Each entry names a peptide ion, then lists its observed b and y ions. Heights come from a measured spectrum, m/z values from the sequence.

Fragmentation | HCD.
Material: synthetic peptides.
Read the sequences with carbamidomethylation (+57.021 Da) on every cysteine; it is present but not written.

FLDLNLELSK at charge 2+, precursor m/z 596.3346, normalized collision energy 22
147.113  4 <y1>
234.145  7 <y2>
261.160  53 <b2>
347.229  5 <y3>
376.187  21 <b3>
466.258  1 <y8++>
476.271  9 <y4>
489.271  5 <b4>
522.800  5 <y9++>
589.356  7 <y5>
603.314  4 <b5>
703.398  20 <y6>
716.398  2 <b6>
816.483  17 <y7>
845.440  2 <b7>
931.509  100 <y8>
958.524  1 <b8>
1044.594  8 <y9>

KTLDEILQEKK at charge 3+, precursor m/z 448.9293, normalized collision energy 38
147.113  55 <y1>
230.150  11 <b2>
275.208  100 <y2>
323.200  9 <y5++>
343.234  20 <b3>
404.250  33 <y3>
458.261  47 <b4>
532.309  53 <y4>
587.304  67 <b5>
645.393  86 <y5>
700.388  29 <b6>
758.477  18 <y6>
887.520  7 <y7>
1002.547  23 <y8>

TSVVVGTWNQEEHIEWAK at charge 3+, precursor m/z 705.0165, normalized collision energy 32
147.113  61 <y1>
189.087  73 <b2>
218.150  49 <y2>
288.155  97 <b3>
387.224  54 <b4>
392.211  10 <y6++>
404.229  52 <y3>
486.292  8 <b5>
533.272  51 <y4>
642.304  23 <y10++>
646.356  24 <y5>
735.344  43 <y11++>
783.415  31 <y6>
785.868  28 <y12++>
814.379  100 <y13++>
855.410  38 <b15++>
863.913  75 <y14++>
912.457  24 <y7>
913.447  56 <y15++>
962.981  10 <y16++>
1006.497  6 <y17++>
1041.500  36 <y8>
1169.559  20 <y9>
1283.601  36 <y10>
1469.681  11 <y11>
1627.750  9 <y13>

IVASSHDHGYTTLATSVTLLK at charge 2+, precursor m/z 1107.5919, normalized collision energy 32
147.113  36 <y1>
213.160  32 <b2>
260.197  66 <y2>
284.197  22 <b3>
474.329  78 <y4>
635.297  46 <b12++>
660.429  24 <y6>
691.839  45 <b13++>
710.347  45 <b7>
727.357  100 <b14++>
777.881  81 <b15++>
832.514  21 <y8>
847.406  44 <b8>
921.455  33 <b18++>
1001.516  27 <y19++>
1067.490  36 <b10>
1367.778  32 <y13>
1504.837  37 <y14>
1619.864  26 <y15>

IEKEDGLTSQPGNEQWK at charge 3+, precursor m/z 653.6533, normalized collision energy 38
147.113  17 <y1>
243.134  14 <b2>
333.192  17 <y2>
371.229  2 <b3>
429.709  27 <y7++>
443.729  2 <b8++>
461.251  8 <y3>
500.271  7 <b4>
590.293  9 <y4>
615.298  7 <b5>
644.320  14 <y11++>
672.320  11 <b6>
704.336  9 <y5>
730.344  5 <y13++>
761.358  25 <y6>
785.404  11 <b7>
858.410  100 <y7>
886.452  6 <b8>

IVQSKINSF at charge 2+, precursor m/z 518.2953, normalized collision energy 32
166.086  28 <y1>
213.160  62 <b2>
253.118  20 <y2>
341.218  11 <b3>
367.161  6 <y3>
412.219  3 <y7++>
428.250  2 <b4>
461.753  4 <y8++>
480.245  4 <y4>
556.345  11 <b5>
608.340  22 <y5>
669.429  6 <b6>
695.372  67 <y6>
783.472  5 <b7>
823.431  100 <y7>
870.504  3 <b8>
922.499  31 <y8>

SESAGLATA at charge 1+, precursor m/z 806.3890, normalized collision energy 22
191.103  3 <y2>
217.082  2 <b2>
262.140  2 <y3>
304.114  2 <b3>
375.151  3 <b4>
375.224  4 <y4>
432.173  10 <b5>
432.245  16 <y5>
503.282  12 <y6>
545.257  67 <b6>
590.314  20 <y7>
616.294  100 <b7>
717.341  73 <b8>

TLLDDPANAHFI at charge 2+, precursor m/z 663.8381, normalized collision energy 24
132.102  3 <y1>
215.139  90 <b2>
279.170  2 <y2>
328.223  20 <b3>
385.203  3 <y7++>
416.229  7 <y3>
442.717  4 <y8++>
443.250  10 <b4>
487.266  4 <y4>
524.757  2 <b10++>
556.772  45 <y10++>
558.277  20 <b5>
598.291  11 <b11++>
601.309  6 <y5>
613.314  4 <y11++>
655.330  19 <b6>
672.346  4 <y6>
769.399  66 <y7>
884.426  33 <y8>
911.447  2 <b9>
999.453  73 <y9>
1048.506  3 <b10>
1112.537  100 <y10>
1195.574  2 <b11>